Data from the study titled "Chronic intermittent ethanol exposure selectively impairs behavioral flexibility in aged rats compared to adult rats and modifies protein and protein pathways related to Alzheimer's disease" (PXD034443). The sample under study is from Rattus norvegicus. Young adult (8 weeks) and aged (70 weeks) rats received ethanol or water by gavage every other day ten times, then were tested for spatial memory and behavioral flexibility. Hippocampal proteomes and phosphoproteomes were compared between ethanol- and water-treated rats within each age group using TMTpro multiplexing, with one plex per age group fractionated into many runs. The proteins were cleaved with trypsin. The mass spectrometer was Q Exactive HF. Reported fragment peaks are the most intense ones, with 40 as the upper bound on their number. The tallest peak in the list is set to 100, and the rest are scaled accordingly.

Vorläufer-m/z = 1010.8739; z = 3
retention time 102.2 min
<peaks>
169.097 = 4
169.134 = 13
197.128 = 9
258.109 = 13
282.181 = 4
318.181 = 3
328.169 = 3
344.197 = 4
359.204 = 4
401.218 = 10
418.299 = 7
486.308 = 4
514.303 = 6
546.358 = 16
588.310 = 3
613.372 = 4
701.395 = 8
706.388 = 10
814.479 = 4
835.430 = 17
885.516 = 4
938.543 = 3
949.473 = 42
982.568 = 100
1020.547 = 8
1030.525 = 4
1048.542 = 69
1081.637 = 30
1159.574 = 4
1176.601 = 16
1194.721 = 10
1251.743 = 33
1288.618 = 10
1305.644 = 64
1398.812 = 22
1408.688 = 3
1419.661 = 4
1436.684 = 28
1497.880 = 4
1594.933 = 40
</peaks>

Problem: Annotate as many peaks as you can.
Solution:
  982.57 y9
  1048.54 b6
  1305.64 b8
  949.47 b5
  1594.93 y15
  1251.74 y12
  1081.64 y10
  1436.68 b9
  1398.81 y13
  835.43 b4
  546.36 b2
  1176.60 b7
  169.13 PV-CO internal
  258.11 QE internal
  706.39 b3
  1288.62 b8-NH3
  1194.72 y11
  401.22 PVFG internal
  197.13 PV internal
  701.40 y6
  1020.55 a6
  418.30 b1
  514.30 PVFGI internal
  613.37 PVFGIV internal
  1497.88 y14
  1159.57 b7-NH3
  814.48 y7
  344.20 PVF internal
  1419.66 b9-NH3
  359.20 y3
  885.52 y8
  1030.53 b6-H2O
  282.18 PAI internal
  169.10 PA internal
  588.31 y5
  318.18 FGI internal
  1408.69 a9
  328.17 MPV internal

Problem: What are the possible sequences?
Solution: [TMTpro]-LQC[Carbamidomethyl]ENVQEMPVFGIVPAIIQTPSR, probability 99%